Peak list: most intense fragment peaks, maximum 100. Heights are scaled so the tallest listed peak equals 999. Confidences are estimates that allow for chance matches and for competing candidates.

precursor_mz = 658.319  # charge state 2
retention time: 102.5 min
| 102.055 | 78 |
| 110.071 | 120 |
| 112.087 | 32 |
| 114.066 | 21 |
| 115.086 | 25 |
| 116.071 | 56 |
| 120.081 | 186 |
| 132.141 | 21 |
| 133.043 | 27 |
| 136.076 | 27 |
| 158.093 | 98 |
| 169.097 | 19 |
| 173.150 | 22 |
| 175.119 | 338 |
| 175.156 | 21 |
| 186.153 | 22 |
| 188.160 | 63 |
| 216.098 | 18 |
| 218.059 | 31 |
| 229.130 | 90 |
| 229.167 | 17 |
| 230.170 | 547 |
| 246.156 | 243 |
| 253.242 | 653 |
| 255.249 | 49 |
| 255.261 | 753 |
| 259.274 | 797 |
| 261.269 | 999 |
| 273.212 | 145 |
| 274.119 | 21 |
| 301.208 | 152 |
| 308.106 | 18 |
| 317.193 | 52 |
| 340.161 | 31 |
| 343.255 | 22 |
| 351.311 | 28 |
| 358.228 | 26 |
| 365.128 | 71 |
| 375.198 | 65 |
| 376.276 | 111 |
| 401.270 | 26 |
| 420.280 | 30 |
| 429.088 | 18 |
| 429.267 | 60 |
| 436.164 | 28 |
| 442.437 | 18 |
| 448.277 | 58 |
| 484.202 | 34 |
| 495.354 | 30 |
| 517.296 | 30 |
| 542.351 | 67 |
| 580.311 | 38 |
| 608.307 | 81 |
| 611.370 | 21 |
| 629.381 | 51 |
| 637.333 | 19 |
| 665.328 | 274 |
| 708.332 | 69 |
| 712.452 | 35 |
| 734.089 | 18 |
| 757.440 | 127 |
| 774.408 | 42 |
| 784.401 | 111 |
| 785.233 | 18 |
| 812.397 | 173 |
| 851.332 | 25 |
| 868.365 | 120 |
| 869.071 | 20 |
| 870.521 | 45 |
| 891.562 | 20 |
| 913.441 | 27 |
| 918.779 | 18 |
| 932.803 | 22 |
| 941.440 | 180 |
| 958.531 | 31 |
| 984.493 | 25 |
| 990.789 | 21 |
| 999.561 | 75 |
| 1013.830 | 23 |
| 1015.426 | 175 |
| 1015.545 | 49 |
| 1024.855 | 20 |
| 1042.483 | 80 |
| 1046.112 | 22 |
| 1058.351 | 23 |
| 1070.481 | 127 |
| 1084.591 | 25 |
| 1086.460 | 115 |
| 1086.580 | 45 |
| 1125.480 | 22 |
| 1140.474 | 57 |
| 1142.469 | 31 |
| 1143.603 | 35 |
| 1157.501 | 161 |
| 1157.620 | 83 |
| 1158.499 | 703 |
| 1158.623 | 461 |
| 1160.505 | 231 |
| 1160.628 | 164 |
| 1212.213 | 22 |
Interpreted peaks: tag ion at 230.170; y(1) at 175.119; b(4) at 665.328; y(2) at 246.156; immonium F at 120.081; b(6) at 941.440; y(8) at 1015.426; b(5) at 812.397; b(1) at 301.208; a(1) at 273.212; b(7) at 1070.481; y(7) at 868.365; a(5) at 784.401; y(1)-NH3 at 158.093; y(2)-NH3 at 229.130; b(3) at 608.307; a(7) at 1042.483; immonium E at 102.055; FC(cam)G internal at 365.128; y(6) at 708.332; y(3) at 375.198; b(2) at 448.277; a(3) at 580.311; immonium R-NH3 at 112.087; a(2) at 420.280; immonium C(cam) at 133.043; a(6) at 913.441; y(7)-NH3 at 851.332; a(4) at 637.333
Call: (tmt)-AFC(cam)GFEEAR (0.99)
Elemental formula: C55[13C]4H87N14[15N]O17S
Intensity explained: 34%
Backbone bonds with an ion: 8 of 8
Precursor neutral mass: 1314.623 Da

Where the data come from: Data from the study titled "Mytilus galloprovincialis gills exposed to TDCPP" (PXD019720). Biological source: Mytilus galloprovincialis. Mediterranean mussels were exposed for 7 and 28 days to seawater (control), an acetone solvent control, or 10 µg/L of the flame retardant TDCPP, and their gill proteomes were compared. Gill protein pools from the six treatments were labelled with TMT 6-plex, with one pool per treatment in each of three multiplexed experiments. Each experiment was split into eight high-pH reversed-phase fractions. The peptides come from proteins digested with trypsin. Spectra were acquired on LTQ Orbitrap Elite.